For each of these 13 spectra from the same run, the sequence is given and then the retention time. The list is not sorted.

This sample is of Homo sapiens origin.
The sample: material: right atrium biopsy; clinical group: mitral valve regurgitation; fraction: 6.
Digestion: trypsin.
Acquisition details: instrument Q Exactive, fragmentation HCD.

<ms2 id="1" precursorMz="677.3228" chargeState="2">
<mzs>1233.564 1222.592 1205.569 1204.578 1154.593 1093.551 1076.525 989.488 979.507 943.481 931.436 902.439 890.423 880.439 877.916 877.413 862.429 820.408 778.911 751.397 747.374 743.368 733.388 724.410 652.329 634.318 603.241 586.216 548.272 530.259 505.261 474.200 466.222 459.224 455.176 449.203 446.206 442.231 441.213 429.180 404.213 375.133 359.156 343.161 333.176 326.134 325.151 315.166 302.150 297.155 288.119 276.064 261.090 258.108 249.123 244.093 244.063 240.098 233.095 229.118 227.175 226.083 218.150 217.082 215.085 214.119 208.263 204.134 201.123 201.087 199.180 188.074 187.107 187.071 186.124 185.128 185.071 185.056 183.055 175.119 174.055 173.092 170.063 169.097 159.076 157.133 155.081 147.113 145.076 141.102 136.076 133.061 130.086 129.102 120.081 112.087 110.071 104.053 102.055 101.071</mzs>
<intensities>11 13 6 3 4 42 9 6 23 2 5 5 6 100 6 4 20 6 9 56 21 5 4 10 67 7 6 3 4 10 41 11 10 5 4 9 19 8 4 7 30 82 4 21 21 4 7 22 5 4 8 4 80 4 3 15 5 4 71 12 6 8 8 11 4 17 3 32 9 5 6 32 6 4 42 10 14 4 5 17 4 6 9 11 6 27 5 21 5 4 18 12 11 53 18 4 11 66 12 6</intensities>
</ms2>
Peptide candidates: {"MENVEVFTAEGK": "99%"}
Fragment annotation:
102.055 immonium E
104.053 immonium M
120.081 immonium F
129.102 y1-H2O
130.086 y1-NH3
147.113 y1
155.081 int. TA-H2O
159.076 int. EG-CO
173.092 int. TA
186.124 y2-H2O
187.071 int. EG
187.107 y2-NH3
201.087 int. AE
201.123 int. VE-CO
204.134 y2
214.119 int. NV
226.083 int. EN-H2O
229.118 int. VE
233.095 a2
240.098 int. AEG-H2O
244.093 int. EN
249.123 int. FT
258.108 int. AEG
261.090 b2
315.166 y3-H2O
325.151 int. ENV-H2O
333.176 y3
343.161 int. ENV
359.156 int. TAEG
375.133 b3
404.213 y4
442.231 int. NVEV
446.206 a4
449.203 int. FTAE
474.200 b4
505.261 y5
586.216 b5-NH3
603.241 b5
634.318 y6-H2O
652.329 y6
733.388 y7-H2O
751.397 y7
862.429 y8-H2O
880.439 y8
979.507 y9
1076.525 y10-NH3
1093.551 y10
1204.578 y11-H2O
1205.569 y11-NH3
1222.592 y11
Elution time: 33.6 minutes

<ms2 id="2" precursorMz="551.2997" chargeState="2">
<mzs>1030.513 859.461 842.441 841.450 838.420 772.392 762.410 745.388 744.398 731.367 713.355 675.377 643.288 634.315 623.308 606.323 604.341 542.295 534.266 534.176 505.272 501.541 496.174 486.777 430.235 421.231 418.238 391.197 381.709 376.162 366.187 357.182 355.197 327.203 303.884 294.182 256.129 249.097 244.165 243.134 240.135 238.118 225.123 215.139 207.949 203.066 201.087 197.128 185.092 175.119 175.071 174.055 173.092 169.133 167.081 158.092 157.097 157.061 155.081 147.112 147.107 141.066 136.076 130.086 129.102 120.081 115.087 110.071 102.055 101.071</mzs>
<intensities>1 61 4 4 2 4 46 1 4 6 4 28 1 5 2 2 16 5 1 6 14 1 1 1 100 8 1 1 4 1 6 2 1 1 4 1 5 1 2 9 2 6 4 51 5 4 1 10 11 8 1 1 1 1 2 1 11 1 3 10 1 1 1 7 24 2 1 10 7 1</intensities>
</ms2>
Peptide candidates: {"ELPSAVSRDK": "99%"}
Fragment annotation:
102.055 a1
129.102 y1-H2O
130.086 y1-NH3
147.112 y1
157.097 int. PS-CO
167.081 int. PS-H2O
185.092 int. PS
215.139 a2
225.123 b2-H2O
238.118 int. PSA-H2O
243.134 b2
256.129 int. PSA
355.197 int. PSAV
381.709 y7^2
418.238 y3
421.231 y8-H2O^2
430.235 y8^2
486.777 y9^2
505.272 y4
542.295 parent-H2O^2
604.341 y5
675.377 y6
744.398 y7-H2O
745.388 y7-NH3
762.410 y7
841.450 y8-H2O
842.441 y8-NH3
859.461 y8
Elution time: 13.1 minutes

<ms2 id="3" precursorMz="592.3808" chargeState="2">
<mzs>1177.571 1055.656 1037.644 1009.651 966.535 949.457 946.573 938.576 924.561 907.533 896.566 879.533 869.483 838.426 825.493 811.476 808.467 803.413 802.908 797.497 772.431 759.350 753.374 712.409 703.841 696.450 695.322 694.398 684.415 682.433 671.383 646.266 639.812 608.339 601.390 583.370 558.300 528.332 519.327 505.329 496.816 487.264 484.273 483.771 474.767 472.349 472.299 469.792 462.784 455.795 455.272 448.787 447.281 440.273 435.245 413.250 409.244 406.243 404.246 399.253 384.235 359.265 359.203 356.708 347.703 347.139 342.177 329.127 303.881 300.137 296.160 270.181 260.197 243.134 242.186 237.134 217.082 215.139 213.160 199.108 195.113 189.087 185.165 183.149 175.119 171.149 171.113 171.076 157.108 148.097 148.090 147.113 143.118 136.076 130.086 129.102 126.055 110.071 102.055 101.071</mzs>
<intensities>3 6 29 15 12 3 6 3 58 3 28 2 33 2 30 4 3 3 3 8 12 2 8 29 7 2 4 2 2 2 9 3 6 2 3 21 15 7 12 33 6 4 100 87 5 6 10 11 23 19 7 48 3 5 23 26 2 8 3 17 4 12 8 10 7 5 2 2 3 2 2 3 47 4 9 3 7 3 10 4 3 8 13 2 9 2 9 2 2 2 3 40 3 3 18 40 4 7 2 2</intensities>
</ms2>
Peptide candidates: {"RLNAKEIVLK": "99%"}
Fragment annotation:
102.055 immonium E
129.102 y1-H2O
130.086 y1-NH3
147.113 y1
185.165 int. IV-CO
213.160 int. IV
215.139 int. EI-CO
242.186 y2-H2O
243.134 int. EI
260.197 y2
347.703 b6-H2O^2
356.708 b6^2
359.265 y3
384.235 b3
404.246 b7-H2O^2
413.250 b7^2
455.272 b4
462.784 b8^2
472.349 y4
519.327 b9^2
583.370 b5
601.390 y5
684.415 a6
694.398 b6-H2O
712.409 b6
797.497 a7
808.467 b7-NH3
825.493 b7
896.566 a8
907.533 b8-NH3
924.561 b8
1009.651 a9
1037.644 b9
Further peaks fit a co-eluting peptide: SEPPTLAQPSR [z=2] - y1 175.119, b2 217.082, y3 359.203, y4 487.264, y5 558.300, y6 671.383, y7 772.431, y8 869.483, y9 966.535
Elution time: 18.5 minutes

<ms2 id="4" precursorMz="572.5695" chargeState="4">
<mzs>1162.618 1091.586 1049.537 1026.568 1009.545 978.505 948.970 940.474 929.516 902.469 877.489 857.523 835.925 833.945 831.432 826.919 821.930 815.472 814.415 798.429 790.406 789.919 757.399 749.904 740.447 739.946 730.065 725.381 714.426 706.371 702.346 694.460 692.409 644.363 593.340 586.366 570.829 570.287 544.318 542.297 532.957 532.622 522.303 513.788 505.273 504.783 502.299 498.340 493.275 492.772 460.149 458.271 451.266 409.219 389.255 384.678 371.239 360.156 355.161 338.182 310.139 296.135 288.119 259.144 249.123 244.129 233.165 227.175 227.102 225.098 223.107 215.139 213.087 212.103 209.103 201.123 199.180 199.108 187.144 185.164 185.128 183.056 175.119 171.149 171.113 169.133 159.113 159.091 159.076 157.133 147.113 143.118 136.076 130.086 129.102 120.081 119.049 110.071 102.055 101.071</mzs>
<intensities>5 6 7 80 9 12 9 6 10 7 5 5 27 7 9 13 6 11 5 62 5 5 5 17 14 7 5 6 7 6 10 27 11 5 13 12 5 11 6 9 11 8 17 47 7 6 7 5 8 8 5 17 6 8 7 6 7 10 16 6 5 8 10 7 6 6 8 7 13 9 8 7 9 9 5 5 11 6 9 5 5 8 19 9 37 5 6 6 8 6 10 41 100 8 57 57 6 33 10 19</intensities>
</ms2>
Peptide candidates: {"VALLSHAPPDFLPNTQKSPVR": "99%"}
Fragment annotation:
101.071 immonium Q
110.071 immonium H
120.081 immonium F
143.118 a2
157.133 int. AL-CO
171.113 b2
175.119 y1
185.128 int. AL
199.180 int. LL-CO
201.123 int. LS
209.103 int. HA
212.103 int. PN
213.087 int. PD
225.098 int. SH
227.175 int. LL
296.135 int. SHA
310.139 int. PPD
338.182 int. LSH
360.156 int. PDF
371.239 y3
409.219 int. LSHA
451.266 int. LLSH
458.271 y4
504.783 y9-H2O^2
505.273 y9-NH3^2
513.788 y9^2
532.622 y14^3
532.957 y14^3 iso1
586.366 y5
692.409 b7
714.426 y6
730.065 y20^3
749.904 y13^2
789.919 y14-NH3^2
798.429 y14^2
815.472 y7
833.945 y15^2
929.516 y8
1009.545 y9-NH3
1026.568 y9
Elution time: 41.4 minutes

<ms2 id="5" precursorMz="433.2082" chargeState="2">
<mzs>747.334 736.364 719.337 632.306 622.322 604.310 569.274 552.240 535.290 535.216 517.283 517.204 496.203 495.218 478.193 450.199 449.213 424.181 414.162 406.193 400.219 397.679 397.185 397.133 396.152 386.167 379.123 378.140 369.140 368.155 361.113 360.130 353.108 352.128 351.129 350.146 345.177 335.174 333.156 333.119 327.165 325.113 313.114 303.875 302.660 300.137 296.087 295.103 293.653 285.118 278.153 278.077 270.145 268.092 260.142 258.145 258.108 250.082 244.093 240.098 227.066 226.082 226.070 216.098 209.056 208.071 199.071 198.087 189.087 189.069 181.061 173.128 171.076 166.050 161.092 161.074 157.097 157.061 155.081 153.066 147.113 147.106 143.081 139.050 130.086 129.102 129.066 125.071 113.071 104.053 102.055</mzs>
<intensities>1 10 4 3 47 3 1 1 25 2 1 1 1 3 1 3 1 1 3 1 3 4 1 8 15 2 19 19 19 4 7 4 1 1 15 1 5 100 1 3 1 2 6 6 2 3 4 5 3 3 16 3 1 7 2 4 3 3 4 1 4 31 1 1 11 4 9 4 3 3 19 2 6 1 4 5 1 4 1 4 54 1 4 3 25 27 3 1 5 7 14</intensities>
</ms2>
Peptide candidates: {"ENSTVGMK": "99%"}
Fragment annotation:
102.055 a1
104.053 immonium M
129.102 y1-H2O
130.086 y1-NH3
147.113 y1
157.097 int. VG
161.074 int. GM-CO
161.092 int. ST-CO
171.076 int. ST-H2O
189.069 int. GM
189.087 int. ST
216.098 a2
226.082 b2-H2O
227.066 b2-NH3
244.093 b2
258.145 int. TVG
260.142 y2-H2O
278.153 y2
302.660 y6-H2O^2
313.114 b3-H2O
335.174 y3
345.177 int. STVG
414.162 b4-H2O
517.283 y5-H2O
535.290 y5
604.310 y6-H2O
622.322 y6
719.337 y7-NH3
736.364 y7
Elution time: 8.0 minutes

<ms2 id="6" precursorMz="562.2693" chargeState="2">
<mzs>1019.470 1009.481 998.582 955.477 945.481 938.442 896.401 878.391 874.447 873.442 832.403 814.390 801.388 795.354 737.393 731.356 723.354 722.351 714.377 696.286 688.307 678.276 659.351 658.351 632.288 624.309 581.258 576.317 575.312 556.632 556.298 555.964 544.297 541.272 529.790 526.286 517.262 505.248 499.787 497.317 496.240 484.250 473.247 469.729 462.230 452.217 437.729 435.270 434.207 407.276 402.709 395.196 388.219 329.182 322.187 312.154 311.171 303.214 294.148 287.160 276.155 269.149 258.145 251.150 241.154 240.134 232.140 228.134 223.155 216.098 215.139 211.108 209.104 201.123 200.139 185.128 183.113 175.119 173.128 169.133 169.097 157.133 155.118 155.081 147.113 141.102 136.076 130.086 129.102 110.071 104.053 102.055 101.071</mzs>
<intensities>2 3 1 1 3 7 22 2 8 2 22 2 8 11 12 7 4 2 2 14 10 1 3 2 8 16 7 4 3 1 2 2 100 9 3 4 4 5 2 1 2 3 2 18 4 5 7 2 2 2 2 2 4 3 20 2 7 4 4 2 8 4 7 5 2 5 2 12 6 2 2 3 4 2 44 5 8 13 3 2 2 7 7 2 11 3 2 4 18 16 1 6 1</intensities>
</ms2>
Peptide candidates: {"NLTVDEGTM[Oxidation]K": "99%"}
Fragment annotation:
102.055 immonium E
104.053 immonium M
129.102 y1-H2O
130.086 y1-NH3
147.113 y1
200.139 a2
211.108 b2-NH3
228.134 b2
294.148 y2
311.171 b3-H2O
312.154 b3-NH3
329.182 b3
388.219 y4-CH4SO
395.196 y3
434.207 y4-H2O
452.217 y4
473.247 y9-CH4SO^2
496.240 y9-H2O^2
505.248 y9^2
517.262 y5-CH4SO
581.258 y5
632.288 y6-CH4SO
678.276 y6-H2O
696.286 y6
731.356 y7-CH4SO
795.354 y7
832.403 y8-CH4SO
878.391 y8-H2O
896.401 y8
1009.481 y9
Elution time: 15.4 minutes

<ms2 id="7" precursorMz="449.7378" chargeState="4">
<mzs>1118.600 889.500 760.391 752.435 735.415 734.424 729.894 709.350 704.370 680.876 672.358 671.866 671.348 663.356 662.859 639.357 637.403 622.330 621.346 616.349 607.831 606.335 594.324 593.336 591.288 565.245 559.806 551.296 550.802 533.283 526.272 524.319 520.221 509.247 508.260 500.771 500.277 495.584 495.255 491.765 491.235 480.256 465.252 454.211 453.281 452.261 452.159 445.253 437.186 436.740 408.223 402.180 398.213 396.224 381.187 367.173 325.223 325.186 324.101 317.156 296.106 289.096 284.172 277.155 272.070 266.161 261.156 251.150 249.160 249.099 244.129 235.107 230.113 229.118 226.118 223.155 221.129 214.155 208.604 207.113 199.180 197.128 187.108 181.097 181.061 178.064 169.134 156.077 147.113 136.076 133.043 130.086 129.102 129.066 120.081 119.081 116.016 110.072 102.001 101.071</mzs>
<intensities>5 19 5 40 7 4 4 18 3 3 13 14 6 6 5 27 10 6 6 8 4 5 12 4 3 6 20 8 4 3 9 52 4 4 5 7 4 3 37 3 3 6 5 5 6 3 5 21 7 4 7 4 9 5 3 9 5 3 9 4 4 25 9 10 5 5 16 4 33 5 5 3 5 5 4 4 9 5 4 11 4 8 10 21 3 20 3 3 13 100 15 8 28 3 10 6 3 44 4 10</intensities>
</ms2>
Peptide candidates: {"IYC[Carbamidomethyl]QITQHLLQNHK": "99%"}
Fragment annotation:
101.071 immonium Q
110.072 immonium H
129.102 y1-H2O
130.086 y1-NH3
133.043 immonium C(cam)
136.076 immonium Y
147.113 y1
223.155 int. HL-CO
230.113 int. TQ
249.160 a2
251.150 int. HL
266.161 y2-H2O
277.155 b2
284.172 y2
289.096 int. C[Carbamidomethyl]Q
296.106 int. YC[Carbamidomethyl]-CO
324.101 int. YC[Carbamidomethyl]
367.173 int. TQH
381.187 y3-NH3
398.213 y3
402.180 int. C[Carbamidomethyl]QI
436.740 y7-NH3^2
437.186 b3
445.253 y7^2
452.159 int. YC[Carbamidomethyl]Q
480.256 int. ITQH
500.771 y8-NH3^2
508.260 y4-H2O
509.247 y4-NH3
526.272 y4
550.802 y9-H2O^2
551.296 y9-NH3^2
559.806 y9^2
565.245 b4
607.831 y10-NH3^2
616.349 y10^2
622.330 y5-NH3
639.357 y5
671.866 y11-NH3^2
735.415 y6-NH3
752.435 y6
760.391 y12^2
889.500 y7
1118.600 y9
Elution time: 28.8 minutes

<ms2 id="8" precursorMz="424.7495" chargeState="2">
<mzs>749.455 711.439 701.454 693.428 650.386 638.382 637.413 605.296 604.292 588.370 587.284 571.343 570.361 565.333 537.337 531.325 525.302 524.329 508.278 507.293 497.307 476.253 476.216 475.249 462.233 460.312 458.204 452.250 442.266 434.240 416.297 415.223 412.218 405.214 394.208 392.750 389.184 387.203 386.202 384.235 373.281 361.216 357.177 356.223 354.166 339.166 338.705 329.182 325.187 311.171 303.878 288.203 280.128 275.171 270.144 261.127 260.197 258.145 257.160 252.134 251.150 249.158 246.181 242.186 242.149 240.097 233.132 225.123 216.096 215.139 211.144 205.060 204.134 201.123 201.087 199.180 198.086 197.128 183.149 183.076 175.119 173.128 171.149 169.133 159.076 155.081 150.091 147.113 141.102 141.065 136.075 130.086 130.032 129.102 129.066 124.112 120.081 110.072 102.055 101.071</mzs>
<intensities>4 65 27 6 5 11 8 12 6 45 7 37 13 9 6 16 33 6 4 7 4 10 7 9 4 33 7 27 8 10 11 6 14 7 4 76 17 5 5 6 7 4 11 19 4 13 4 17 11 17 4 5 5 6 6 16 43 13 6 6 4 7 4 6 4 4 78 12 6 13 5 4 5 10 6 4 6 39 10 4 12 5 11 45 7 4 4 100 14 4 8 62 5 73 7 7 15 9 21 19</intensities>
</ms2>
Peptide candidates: {"M[Oxidation]LQSIIK": "95%"}
Fragment annotation:
101.071 immonium Q
129.102 y1-H2O
130.086 y1-NH3
147.113 y1
197.128 b2-CH4SO
233.132 a2
242.186 y2-H2O
260.197 y2
261.127 b2
311.171 int. LQS-H2O
325.187 b3-CH4SO
329.182 int. LQS
373.281 y3
389.184 b3
392.750 parent-CH4SO^2
412.218 b4-CH4SO
442.266 int. LQSI
458.204 b4-H2O
460.312 y4
476.216 b4
525.302 b5-CH4SO
570.361 y5-H2O
571.343 y5-NH3
588.370 y5
638.382 b6-CH4SO
701.454 y6
Elution time: 23.0 minutes

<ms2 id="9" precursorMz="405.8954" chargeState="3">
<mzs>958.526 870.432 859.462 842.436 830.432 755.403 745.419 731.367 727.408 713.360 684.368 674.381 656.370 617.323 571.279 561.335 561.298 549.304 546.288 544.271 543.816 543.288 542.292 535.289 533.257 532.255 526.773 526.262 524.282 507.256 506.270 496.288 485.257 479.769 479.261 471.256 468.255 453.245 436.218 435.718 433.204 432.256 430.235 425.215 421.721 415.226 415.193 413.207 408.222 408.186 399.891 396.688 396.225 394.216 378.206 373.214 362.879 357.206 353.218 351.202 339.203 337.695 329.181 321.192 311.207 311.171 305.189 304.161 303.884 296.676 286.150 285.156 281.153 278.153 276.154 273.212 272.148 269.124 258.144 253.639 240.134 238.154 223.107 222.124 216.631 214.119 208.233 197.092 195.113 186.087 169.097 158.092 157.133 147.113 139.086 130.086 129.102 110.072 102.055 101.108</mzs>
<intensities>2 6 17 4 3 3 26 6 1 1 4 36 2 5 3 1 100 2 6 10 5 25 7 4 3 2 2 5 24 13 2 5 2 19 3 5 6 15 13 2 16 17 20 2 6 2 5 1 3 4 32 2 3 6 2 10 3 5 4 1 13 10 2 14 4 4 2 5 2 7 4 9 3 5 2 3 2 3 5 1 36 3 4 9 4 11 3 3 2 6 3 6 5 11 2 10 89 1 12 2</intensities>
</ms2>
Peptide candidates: {"EKVNAIEREK": "99%"}
Fragment annotation:
101.108 immonium K
102.055 a1
129.102 y1-H2O
130.086 y1-NH3
147.113 y1
158.092 int. NA-CO
186.087 int. NA
214.119 int. VN
216.631 y3^2
240.134 b2-H2O
258.144 b2
272.148 y4-H2O^2
276.154 y2
281.153 y4^2
285.156 int. VNA
286.150 int. ER
329.181 y5-NH3^2
337.695 y5^2
339.203 b3-H2O
362.879 y9^3
373.214 y6^2
399.891 parent-H2O^3
415.193 int. ERE
415.226 y3-NH3
421.721 y7-NH3^2
430.235 y7^2
432.256 y3
453.245 b4-H2O
471.256 b4
479.769 y8^2
524.282 b5-H2O
526.773 b9-NH3^2
535.289 b9^2
542.292 b5
543.288 y4-H2O
543.816 y9^2
544.271 y4-NH3
561.298 y4
656.370 y5-H2O
674.381 y5
727.408 y6-H2O
745.419 y6
842.436 y7-NH3
859.462 y7
958.526 y8
Elution time: 7.4 minutes

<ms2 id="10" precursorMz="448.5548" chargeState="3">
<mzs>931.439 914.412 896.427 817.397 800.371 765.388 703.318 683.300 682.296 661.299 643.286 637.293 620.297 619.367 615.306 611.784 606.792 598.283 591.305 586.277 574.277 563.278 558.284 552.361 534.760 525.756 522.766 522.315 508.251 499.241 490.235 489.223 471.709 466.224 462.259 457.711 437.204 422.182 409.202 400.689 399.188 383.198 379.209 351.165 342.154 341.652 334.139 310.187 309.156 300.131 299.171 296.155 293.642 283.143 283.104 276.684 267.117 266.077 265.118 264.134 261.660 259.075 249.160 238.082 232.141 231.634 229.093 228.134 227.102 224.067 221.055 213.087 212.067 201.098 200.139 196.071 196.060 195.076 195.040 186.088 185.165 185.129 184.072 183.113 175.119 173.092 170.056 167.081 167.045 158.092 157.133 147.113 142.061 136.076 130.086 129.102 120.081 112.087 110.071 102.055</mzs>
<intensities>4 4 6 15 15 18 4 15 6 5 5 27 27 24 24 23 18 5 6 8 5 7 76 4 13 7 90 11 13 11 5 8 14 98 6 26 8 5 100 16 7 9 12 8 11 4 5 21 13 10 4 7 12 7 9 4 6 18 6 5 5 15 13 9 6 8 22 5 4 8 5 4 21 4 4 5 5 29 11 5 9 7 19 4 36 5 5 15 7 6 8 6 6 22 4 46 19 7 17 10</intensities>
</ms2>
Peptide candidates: {"NNALNPEEMRR": "99%"}
Fragment annotation:
102.055 immonium E
112.087 immonium R-NH3
157.133 int. AL-CO
158.092 y1-NH3
175.119 y1
185.129 int. AL
186.088 int. NA
200.139 int. LN-CO
201.098 a2
212.067 b2-NH3
227.102 int. PE
228.134 int. LN
229.093 b2
231.634 y3^2
283.104 b3-NH3
296.155 y4^2
299.171 int. NAL
300.131 b3
400.689 y6-NH3^2
409.202 y6^2
457.711 y7-NH3^2
462.259 y3
466.224 y7^2
522.766 y8^2
558.284 y9^2
574.277 y4-NH3
591.305 y4
606.792 y10-NH3^2
615.306 y10^2
643.286 int. PEEMR
703.318 y5-NH3
800.371 y6-NH3
817.397 y6
914.412 y7-NH3
931.439 y7
Elution time: 18.0 minutes

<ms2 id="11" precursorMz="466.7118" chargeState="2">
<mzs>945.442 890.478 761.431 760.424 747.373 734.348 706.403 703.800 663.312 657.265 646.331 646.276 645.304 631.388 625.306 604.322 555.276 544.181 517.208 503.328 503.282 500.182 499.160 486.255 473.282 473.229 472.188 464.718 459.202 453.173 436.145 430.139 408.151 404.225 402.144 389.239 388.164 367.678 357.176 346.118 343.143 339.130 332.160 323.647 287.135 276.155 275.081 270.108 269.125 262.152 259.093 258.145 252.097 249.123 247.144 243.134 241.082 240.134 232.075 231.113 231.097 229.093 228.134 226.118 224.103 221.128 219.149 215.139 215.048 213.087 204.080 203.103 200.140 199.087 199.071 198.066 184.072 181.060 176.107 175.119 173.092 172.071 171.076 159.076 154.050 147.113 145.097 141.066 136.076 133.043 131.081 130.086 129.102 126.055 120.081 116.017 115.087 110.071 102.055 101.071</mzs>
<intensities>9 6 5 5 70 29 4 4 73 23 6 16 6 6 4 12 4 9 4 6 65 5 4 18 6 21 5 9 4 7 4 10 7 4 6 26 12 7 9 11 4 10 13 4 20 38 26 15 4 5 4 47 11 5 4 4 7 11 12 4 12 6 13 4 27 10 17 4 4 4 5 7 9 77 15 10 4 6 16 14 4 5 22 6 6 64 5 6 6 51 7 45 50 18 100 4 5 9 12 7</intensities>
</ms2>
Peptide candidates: {"[Gln->pyro-Glu]-QSAC[Carbamidomethyl]NLEK": "99%"}
Fragment annotation:
101.071 immonium Q
102.055 immonium E
129.102 y1-H2O
130.086 y1-NH3
133.043 immonium C(cam)
147.113 y1
171.076 a2
181.060 b2-H2O
199.071 b2
252.097 b3-H2O
258.145 y2-H2O
270.108 b3
276.155 y2
323.647 y5-NH3^2
332.160 y5^2
346.118 int. AC[Carbamidomethyl]N
357.176 int. NLE
367.678 y6^2
388.164 int. C[Carbamidomethyl]NL
389.239 y3
402.144 a4
430.139 b4
459.202 int. AC[Carbamidomethyl]NL
486.255 y4-NH3
503.282 y4
517.208 int. C[Carbamidomethyl]NLE
544.181 b5
645.304 y5-H2O
657.265 b6
663.312 y5
734.348 y6
Elution time: 16.6 minutes

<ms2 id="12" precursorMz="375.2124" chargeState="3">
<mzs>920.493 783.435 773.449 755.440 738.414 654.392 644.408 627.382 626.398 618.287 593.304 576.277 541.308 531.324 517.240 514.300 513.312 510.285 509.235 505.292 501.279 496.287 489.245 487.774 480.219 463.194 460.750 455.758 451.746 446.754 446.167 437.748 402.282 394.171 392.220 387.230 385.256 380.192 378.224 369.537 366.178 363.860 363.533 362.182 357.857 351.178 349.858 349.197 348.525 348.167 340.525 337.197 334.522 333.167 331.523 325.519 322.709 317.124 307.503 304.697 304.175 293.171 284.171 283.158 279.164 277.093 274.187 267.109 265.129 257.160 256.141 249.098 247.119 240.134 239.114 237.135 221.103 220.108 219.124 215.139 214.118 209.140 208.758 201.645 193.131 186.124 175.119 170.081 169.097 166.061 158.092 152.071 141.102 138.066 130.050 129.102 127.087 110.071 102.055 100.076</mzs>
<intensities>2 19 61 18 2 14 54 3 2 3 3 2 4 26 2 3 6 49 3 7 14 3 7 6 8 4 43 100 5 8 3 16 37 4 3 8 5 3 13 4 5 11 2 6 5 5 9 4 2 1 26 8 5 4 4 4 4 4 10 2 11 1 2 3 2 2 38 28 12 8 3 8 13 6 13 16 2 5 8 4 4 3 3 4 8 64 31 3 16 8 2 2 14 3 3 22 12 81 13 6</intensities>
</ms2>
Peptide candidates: {"NVHELEKVR": "99%"}
Fragment annotation:
102.055 immonium E
110.071 immonium H
158.092 y1-NH3
175.119 y1
186.124 a2
193.131 y3-NH3^2
201.645 y3^2
209.140 int. VH-CO
214.118 b2
237.135 int. VH
239.114 int. HE-CO
249.098 int. HE-H2O
257.160 y2-NH3
267.109 int. HE
274.187 y2
304.175 y7^3
322.709 y5^2
333.167 b3-H2O
337.197 y8^3
348.167 int. VHE-H2O
351.178 b3
362.182 int. HEL-H2O
366.178 int. VHE
369.537 parent-NH3^3
378.224 y6-H2O^2
380.192 int. HEL
385.256 y3-NH3
387.230 y6^2
402.282 y3
446.754 y7-H2O^2
455.758 y7^2
463.194 b4-NH3
480.219 b4
496.287 y8-H2O^2
505.292 y8^2
509.235 int. HELE
513.312 y4-H2O
514.300 y4-NH3
531.324 y4
576.277 b5-NH3
593.304 b5
626.398 y5-H2O
627.382 y5-NH3
644.408 y5
755.440 y6-H2O
773.449 y6
Elution time: 10.6 minutes

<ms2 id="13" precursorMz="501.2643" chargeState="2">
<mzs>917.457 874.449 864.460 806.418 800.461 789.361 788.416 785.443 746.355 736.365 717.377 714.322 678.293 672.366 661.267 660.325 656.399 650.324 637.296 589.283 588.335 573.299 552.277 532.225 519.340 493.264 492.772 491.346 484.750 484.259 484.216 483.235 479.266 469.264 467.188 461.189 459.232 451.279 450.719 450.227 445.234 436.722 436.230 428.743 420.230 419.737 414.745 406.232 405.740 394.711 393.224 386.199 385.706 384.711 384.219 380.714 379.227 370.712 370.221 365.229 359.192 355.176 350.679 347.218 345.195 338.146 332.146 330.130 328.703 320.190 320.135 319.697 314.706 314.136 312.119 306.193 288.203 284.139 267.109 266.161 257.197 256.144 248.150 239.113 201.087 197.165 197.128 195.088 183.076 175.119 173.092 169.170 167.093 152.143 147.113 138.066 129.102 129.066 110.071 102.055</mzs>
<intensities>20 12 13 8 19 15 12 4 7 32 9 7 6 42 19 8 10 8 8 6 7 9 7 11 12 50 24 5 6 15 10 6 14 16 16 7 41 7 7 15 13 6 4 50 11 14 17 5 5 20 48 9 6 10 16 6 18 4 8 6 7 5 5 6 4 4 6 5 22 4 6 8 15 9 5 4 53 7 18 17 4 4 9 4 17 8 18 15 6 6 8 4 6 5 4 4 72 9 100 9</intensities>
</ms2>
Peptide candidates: {"HKVSM[Oxidation]DLR": "99%"}
Fragment annotation:
110.071 immonium H
175.119 y1
248.150 b2-H2O
266.161 b2
288.203 y2
347.218 b3-H2O
365.229 b3
386.199 y3-NH3
469.264 parent-CH4SO^2
573.299 y5-CH4SO
637.296 y5
650.324 b6-CH4SO
672.366 y6-CH4SO
714.322 b6
736.365 y6
800.461 y7-CH4SO
864.460 y7
Elution time: 5.8 minutes